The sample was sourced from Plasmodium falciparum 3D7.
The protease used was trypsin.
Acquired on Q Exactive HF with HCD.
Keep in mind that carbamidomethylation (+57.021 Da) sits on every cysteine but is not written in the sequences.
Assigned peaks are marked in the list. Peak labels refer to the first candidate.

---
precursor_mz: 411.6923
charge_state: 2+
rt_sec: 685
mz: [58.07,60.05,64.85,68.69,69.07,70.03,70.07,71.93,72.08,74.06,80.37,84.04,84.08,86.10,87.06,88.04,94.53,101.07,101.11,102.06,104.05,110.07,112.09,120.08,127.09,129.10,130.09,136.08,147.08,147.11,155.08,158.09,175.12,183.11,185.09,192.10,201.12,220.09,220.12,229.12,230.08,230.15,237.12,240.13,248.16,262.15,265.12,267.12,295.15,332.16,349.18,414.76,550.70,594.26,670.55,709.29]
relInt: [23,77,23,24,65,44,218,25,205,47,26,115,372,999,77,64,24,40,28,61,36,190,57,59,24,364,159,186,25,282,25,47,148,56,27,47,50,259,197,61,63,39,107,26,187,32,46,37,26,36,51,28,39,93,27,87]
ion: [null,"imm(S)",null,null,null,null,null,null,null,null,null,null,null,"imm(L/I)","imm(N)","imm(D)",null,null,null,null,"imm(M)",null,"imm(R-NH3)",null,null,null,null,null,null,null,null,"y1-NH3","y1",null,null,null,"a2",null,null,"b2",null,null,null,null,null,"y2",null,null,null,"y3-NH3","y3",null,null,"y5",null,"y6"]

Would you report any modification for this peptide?
No reportable modification.

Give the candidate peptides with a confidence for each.
1. IDNMSSR, probability 95%